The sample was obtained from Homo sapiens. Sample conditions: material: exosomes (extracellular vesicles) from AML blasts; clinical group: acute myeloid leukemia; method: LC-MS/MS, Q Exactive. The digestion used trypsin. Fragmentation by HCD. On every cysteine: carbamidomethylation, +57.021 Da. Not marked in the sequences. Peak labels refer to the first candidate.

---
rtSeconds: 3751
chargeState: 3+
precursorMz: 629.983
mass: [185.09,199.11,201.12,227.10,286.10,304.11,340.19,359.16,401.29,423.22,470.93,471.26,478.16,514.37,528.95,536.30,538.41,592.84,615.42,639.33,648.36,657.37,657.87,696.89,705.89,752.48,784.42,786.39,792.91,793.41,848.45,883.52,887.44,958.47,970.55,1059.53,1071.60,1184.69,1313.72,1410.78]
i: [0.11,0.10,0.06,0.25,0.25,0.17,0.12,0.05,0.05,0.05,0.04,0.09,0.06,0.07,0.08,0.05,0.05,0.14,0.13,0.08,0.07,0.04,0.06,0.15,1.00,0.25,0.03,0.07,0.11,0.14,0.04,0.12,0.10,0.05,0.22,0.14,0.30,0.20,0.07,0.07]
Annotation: 705.89 y12(2+); 1071.60 y9; 227.10 internal PE; 752.48 y6; 970.55 y8; 1184.69 y10; 696.89 y12-H2O(2+); 592.84 y10(2+); 615.42 y5; 883.52 y7; 340.19 internal PEL; 199.11 internal PE-CO; 648.36 y11-H2O(2+); 514.37 y4; 1410.78 y12; 1313.72 y11; 657.87 y11(2+) iso1; 478.16 b4; 536.30 y9(2+); 401.29 y3; 657.37 y11(2+)
Proposed peptide: [Carbamyl]-SSEMPELTSMHTLLLR, 0.99
Mods: carbamylation on the N-terminus; Formula: C79H134N22O27S2; Theoretical neutral mass: 1886.9230 Da; From protein: Myeloperoxidase (MPO, P05164); Position in protein: 406-421; Species: Homo sapiens; Measured neutral mass: 1886.927 Da